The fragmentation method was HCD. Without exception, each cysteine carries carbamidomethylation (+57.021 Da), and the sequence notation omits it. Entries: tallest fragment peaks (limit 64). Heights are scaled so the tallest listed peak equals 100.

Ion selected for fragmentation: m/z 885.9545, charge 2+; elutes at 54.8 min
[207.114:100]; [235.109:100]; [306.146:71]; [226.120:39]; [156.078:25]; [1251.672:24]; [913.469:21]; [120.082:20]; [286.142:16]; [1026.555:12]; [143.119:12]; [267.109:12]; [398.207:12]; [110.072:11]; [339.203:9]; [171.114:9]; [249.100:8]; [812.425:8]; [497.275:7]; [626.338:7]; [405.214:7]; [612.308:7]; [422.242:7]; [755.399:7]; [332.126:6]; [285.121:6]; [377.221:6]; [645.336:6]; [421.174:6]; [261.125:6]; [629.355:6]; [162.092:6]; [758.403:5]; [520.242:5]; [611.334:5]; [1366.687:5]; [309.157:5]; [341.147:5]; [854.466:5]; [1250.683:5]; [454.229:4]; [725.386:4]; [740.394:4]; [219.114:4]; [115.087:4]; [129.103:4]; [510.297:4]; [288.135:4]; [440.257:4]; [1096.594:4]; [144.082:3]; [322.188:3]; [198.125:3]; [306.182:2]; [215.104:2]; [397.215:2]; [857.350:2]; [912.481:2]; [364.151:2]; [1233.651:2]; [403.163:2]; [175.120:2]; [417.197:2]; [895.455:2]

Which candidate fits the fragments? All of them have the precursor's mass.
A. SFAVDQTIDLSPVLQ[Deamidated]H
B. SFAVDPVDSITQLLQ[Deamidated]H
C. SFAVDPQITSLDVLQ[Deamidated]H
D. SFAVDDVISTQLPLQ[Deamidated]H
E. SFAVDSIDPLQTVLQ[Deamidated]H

The answer is C.

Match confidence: 0.99
Matched peaks: 110.072 is imm. H; 120.082 is imm. F; 143.119 is internal-AV-CO; 156.078 is y1; 171.114 is internal-AV; 198.125 is internal-PQ-CO; 207.114 is a2; 215.104 is internal-VD; 219.114 is internal-FA; 226.120 is internal-PQ; 235.109 is b2; 267.109 is y2-H2O; 285.121 is y2; 286.142 is internal-AVD; 288.135 is b3-H2O; 306.146 is b3; 339.203 is internal-PQI; 341.147 is internal-DPQ; 377.221 is a4; 398.207 is y3; 405.214 is b4; 454.229 is internal-DPQI; 497.275 is y4; 520.242 is b5; 612.308 is y5; 626.338 is y11++; 725.386 is y6; 812.425 is y7; 895.455 is y8-H2O; 913.469 is y8; 1026.555 is y9; 1233.651 is y11-H2O; 1251.672 is y11; 1366.687 is y12